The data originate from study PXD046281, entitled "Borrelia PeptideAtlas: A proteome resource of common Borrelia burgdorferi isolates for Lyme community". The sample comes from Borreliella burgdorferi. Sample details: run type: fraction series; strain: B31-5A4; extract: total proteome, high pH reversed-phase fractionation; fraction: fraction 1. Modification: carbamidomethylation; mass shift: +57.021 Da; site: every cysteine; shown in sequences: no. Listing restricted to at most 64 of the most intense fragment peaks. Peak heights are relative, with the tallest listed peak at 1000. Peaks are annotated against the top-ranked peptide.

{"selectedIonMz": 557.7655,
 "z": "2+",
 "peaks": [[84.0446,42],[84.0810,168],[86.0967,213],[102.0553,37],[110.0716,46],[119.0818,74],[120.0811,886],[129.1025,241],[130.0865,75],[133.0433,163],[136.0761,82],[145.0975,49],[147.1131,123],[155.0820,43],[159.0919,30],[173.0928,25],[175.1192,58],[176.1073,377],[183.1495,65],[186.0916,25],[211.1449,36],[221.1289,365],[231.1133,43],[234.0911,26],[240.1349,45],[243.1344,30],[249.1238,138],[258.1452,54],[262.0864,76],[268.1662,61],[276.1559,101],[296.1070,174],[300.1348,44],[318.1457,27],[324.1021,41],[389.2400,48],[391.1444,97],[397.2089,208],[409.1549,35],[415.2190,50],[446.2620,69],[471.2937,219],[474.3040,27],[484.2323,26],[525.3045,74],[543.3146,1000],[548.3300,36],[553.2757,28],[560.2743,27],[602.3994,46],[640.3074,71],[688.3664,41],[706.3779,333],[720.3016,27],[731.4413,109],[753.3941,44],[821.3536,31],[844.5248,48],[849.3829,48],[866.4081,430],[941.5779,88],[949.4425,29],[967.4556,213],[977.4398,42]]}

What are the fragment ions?
- 147.11: y1 +K
- 276.16: y2 +E
- 389.24: y3 +L
- 446.26: y4 +G
- 543.31: y5 +P
- 706.38: y6 +Y
- 866.41: y7 +C
- 967.46: y8 +T
- 484.23: y8++
- 249.12: b2 +FT
- 409.15: b3 +C
- 129.10: y1-H2O
- 130.09: y1-NH3
- 258.15: y2-H2O
- 525.30: y5-H2O
- 688.37: y6-H2O
- 849.38: y7-NH3
- 949.44: y8-H2O
- 231.11: b2-H2O
- 391.14: b3-H2O
- 221.13: a2
- 155.08: internal-PG
- 234.09: internal-TC-CO
- 243.13: internal-LE
- 262.09: internal-TC
- 268.17: internal-PGL
- 296.11: internal-CY-CO
- 318.15: internal-YPG
- 324.10: internal-CY
- 397.21: internal-PGLE
- 84.04: imm E-H2O
- 84.08: imm K-NH3
- 86.10: imm L/I
- 102.06: imm E
- 120.08: imm F
- 133.04: imm C(cam)
- 136.08: imm Y

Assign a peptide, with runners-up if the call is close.
FTCYPGLEK
Estimated confidence: very strong, 99%
Close rivals: none close

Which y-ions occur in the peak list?
y1, y2, y3, y4, y5, y6, y7 and y8.

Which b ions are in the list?
b2 and b3.